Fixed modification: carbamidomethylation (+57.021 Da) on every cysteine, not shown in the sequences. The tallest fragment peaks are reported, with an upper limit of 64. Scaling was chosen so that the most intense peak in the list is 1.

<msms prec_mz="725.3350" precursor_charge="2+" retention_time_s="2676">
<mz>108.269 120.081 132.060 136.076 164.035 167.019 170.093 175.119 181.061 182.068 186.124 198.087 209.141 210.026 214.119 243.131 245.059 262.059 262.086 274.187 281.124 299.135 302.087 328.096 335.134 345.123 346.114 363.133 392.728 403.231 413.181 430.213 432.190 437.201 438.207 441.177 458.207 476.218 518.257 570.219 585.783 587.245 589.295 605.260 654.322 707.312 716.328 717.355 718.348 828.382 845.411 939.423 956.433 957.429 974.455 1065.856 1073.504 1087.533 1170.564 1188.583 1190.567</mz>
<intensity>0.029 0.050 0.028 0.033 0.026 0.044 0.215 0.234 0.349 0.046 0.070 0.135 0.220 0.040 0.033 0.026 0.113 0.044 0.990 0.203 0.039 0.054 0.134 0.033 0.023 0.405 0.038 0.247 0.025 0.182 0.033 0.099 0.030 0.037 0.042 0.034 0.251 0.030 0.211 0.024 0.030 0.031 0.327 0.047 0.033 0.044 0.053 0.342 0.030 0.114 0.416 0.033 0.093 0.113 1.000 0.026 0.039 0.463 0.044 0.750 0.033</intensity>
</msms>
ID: NM(ox)TIEQQADEVR - confident
PTMs: oxidation on M2; Formula: C57H96N18O24S; Precursor error: -0.8 ppm; Share of listed intensity explained: 75%; Bond coverage: 10 of 11; Protein match: Inosine-5'-monophosphate dehydrogenase (guaB, A0A3Q8CZ81); Organism: Liquorilactobacillus hordei; Measured neutral mass: 1448.655 Da; Order not shown by the fragments: N1-M2
Ion assignments:
175.119 → y1
198.087 → b2-64
245.059 → b2-17
262.086 → b2
274.187 → y2
299.135 → b3-64
335.134 → a3
345.123 → b3-18
363.133 → b3
403.231 → y3
458.207 → b4-18
476.218 → b4
518.257 → y4
587.245 → b5-18
589.295 → y5
605.260 → b5
716.328 → prec-18(2+)
717.355 → y6
828.382 → y7-17
845.411 → y7
957.429 → y8-17
974.455 → y8
1087.533 → y9
1188.583 → y10

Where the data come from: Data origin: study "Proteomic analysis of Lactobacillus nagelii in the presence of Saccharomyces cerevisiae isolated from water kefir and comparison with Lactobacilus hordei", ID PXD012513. The enzyme used for digestion was trypsin. Mass spectrometer: Q Exactive HF. Fragmentation method: HCD.